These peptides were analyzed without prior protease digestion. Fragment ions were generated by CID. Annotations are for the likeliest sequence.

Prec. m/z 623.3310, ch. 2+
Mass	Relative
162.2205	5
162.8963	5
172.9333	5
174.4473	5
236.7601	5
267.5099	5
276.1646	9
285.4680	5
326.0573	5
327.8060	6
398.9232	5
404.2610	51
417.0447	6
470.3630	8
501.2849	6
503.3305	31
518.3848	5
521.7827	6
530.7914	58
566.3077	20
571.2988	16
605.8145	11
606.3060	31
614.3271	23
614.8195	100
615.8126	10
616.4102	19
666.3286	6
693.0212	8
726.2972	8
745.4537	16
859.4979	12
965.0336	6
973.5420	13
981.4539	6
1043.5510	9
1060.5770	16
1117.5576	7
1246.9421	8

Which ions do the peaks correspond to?
404.2610 y3 +RTK, 503.3305 y4 +V, 616.4102 y5 +L, 745.4537 y6 +E, 859.4979 y7 +N, 973.5420 y8 +N, 1060.5770 y9 +S, 530.7914 y9++, 566.3077 y10++ +A, 1043.5510 y9-NH3, 521.7827 y9-H2O++, 726.2972 b7-NH3, 614.3271 prec-H2O++, 614.8195 prec-NH3++

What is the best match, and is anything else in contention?
- NASNNELVRTK [confident]

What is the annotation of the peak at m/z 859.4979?
Assignment for m/z 859.4979: y7, i.e. the last 7 residues (NELVRTK), charge 1+.